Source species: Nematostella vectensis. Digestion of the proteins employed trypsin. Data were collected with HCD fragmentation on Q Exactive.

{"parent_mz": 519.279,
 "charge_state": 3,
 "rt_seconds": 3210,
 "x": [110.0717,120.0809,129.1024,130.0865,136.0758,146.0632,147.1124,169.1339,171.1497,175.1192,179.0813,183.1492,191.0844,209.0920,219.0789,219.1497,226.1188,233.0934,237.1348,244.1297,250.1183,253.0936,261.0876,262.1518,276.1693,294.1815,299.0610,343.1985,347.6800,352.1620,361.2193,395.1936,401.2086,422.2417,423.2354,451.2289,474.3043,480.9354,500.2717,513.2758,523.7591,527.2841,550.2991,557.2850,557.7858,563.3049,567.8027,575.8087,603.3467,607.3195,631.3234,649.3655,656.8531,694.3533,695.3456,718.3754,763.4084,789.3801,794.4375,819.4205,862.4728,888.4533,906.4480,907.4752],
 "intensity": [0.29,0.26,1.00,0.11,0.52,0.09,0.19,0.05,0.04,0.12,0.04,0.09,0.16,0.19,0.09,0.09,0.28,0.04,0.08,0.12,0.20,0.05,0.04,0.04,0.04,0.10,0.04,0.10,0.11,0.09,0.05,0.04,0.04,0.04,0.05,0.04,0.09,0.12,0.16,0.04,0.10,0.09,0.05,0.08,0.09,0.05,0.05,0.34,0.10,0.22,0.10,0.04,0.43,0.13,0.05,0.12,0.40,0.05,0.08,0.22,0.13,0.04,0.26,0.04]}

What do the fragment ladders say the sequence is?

With m/z 519.279 and charge 3+, the precursor has a neutral mass of 1554.815 Da.

y ladder from the C-terminus, baseline water + proton = 19.018:
y1 147.1124: +128.0946 = K
y2 294.1815: +147.0691 = F
y3 422.2417: +128.0602 = Q
y4 550.2991: +128.0574 = Q
y5 649.3655: +99.0664 = V
y6 763.4084: +114.0429 = N
y7 862.4728: +99.0644 = V
Step from the final y ion to the whole peptide (MH+): 693.35 = residues left unassigned

b series, read from the N-terminus, starting from a proton (1.007):
b2 244.1297: +243.1224 = a gap, perhaps D + K, or R + S
b3 343.1985: +99.0688 = V
b5 557.2850: +214.0865 = a gap, perhaps D + V
b6 694.3533: +137.0683 = H
b8 907.4752: +213.1219 = a gap, perhaps G + R, or N + V

From these steps alone: <gap 243.1224>V<gap 214.0865>HVNVQQFK.

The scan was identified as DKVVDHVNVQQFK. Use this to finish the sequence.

- DK: calculated 243.122, observed 243.1224
- VD: calculated 214.095, observed 214.0865
Whole peptide: calculated 1554.815 Da, measured 1554.815.

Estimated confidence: 0.99
Fragment matches:
y1: 147.1124
y2: 294.1815
y3: 422.2417
y4: 550.2991
y5: 649.3655
y6: 763.4084
y7: 862.4728
y8²⁺: 500.2717
y9²⁺: 557.7858
y10²⁺: 607.3195
y11²⁺: 656.8531
y12³⁺: 480.9354
b2: 244.1297
b3: 343.1985
b5: 557.2850
b6: 694.3533
b6²⁺: 347.6800
b8: 907.4752
b10²⁺: 567.8027
y1-H2O: 129.1024
y1-NH3: 130.0865
y2-H2O: 276.1693
y7-NH3²⁺: 423.2354
b2-H2O: 226.1188
parent-H2O³⁺: 513.2758
internal HV: 237.1348
internal DH: 253.0936
internal VDH: 352.1620
internal VVDH: 451.2289
immonium H: 110.0717
immonium F: 120.0809